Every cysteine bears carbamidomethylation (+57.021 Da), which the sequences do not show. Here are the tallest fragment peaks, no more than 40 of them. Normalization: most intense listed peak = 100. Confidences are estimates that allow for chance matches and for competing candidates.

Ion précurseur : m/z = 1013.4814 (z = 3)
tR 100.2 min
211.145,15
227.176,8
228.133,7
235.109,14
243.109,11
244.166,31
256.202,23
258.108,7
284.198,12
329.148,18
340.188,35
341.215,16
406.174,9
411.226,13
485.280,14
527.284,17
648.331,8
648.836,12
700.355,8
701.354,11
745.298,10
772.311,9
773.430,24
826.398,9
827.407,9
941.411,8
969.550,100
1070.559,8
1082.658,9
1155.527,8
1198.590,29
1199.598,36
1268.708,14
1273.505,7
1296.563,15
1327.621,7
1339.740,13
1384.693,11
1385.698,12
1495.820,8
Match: YGDGCGSYGGEGIGNVGVAGELPVGGVTAVGGR
ID confidence: 0.60
Lower-ranked matches: another sequence or form (0.40)
Measured neutral mass: 3037.422 Da
Matched peaks:
| m/z | ion |
|---|---|
| 258.108 | int. AGE |
| 340.188 | int. ELP |
| 485.280 | y11²⁺ |
| 773.430 | y9 |
| 969.550 | y11 |
| 1268.708 | y14 |
| 1339.740 | y15 |
| 1495.820 | y17 |

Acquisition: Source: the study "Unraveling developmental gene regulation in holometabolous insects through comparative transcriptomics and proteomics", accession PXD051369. The sample material stems from Bombyx mori. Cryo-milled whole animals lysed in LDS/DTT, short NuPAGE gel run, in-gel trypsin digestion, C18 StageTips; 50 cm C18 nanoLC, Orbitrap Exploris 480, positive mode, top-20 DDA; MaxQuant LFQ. Sample conditions: material: whole animal; time: egg, freshly laid (white); stage: egg. The peptides come from proteins digested with trypsin. Fragmentation by HCD; spectra measured on Orbitrap Exploris 480.